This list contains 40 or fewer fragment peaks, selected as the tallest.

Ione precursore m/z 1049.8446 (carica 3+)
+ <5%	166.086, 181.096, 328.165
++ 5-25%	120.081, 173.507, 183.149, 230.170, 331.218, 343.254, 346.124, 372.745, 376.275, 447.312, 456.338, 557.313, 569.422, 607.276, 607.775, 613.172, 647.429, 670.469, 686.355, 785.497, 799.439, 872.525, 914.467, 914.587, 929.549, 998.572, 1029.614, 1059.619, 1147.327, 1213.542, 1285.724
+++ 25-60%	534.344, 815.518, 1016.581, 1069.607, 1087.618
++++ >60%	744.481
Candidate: (tmt)-LILTDSGSAPTFC(cam)S(ph)DDEDVAPLSAK(tmt) 0.95; (tmt)-LILTDSGSAPT(ph)FC(cam)SDDEDVAPLSAK(tmt) 0.05
Same sequence; the site is what is uncertain.
PTMs: a TMT 6/10/11-plex tag on the N-terminus, carbamidomethylation on C13, phosphorylation on S14 and a TMT 6/10/11-plex tag on K25; Bonds covered: 18 of 24; Protein: Protein FAM193A (FAM193A, P78312); Residues: 280-304; Protein's organism: Homo sapiens; Neutral mass: 3146.512 Da; Stretches of unproven order: P10-T11, F12-E17
Marked peaks for the leading candidate: 744.481: y5; 815.518: y6; 1087.618: b9; 534.344: y3; 1016.581: b8; 1069.607: b9-H2O; 376.275: y1; 785.497: b5; 447.312: y2; 456.338: b2; 120.081: immonium F; 569.422: b3; 929.549: b7; 998.572: b8-H2O; 230.170: cleaved tag; 647.429: y4; 914.587: y7; 670.469: b4; 343.254: b1; 872.525: b6; 372.745: y5(2+); 1029.614: y8; 1285.724: b11; 1059.619: a9

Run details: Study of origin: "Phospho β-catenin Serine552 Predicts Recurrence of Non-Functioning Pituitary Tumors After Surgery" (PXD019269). The sample comes from Homo sapiens. Phosphoproteomic comparison of non-functioning pituitary neuroendocrine tumours grouped as non-invasive/non-recurrent, invasive and recurrent, aiming to find phosphorylation markers of recurrence after surgery. Tumour lysates were pooled per subgroup, TMT 4-plex labelled, combined, fractionated into 12 fractions and each fraction run in duplicate. The enzyme used for digestion was trypsin. Fragmentation: HCD; instrument: LTQ Orbitrap.